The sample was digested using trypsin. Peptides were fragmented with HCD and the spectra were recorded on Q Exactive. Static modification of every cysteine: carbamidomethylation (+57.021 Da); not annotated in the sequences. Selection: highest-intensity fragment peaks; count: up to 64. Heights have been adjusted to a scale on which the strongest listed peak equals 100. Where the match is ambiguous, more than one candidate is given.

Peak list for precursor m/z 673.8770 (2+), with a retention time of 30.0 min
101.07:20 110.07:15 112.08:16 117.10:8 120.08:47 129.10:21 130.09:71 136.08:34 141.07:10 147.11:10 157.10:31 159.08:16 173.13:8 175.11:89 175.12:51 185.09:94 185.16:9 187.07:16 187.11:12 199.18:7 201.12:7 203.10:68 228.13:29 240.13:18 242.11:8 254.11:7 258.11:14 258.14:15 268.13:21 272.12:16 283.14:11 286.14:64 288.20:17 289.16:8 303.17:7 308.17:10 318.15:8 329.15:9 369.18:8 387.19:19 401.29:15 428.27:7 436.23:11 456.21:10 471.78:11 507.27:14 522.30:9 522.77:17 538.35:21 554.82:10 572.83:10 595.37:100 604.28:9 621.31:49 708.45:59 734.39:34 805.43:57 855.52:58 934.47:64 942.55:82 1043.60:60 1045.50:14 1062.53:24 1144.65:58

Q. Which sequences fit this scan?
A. TTTTSFIGHLLR - 0.99

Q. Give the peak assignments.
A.
mz,ion
110.07,imm H
120.08,imm F
175.11,a2
175.12,y1
185.09,b2-H2O
203.10,b2
286.14,b3-H2O
288.20,y2
308.17,internal-IGH
387.19,b4-H2O
401.29,y3
428.27,y7++
471.78,y8++
522.30,y9++
538.35,y4
572.83,y10++
595.37,y5
708.45,y6
855.52,y7
942.55,y8
1043.60,y9
1144.65,y10

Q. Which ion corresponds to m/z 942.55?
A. The signal at m/z 942.55 is annotated y8: the last 8 residues (SFIGHLLR), charge 1+.

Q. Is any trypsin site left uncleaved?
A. No.

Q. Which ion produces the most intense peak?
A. mz=595.37; ion=y5; description=the last 5 residues (GHLLR), charge 1+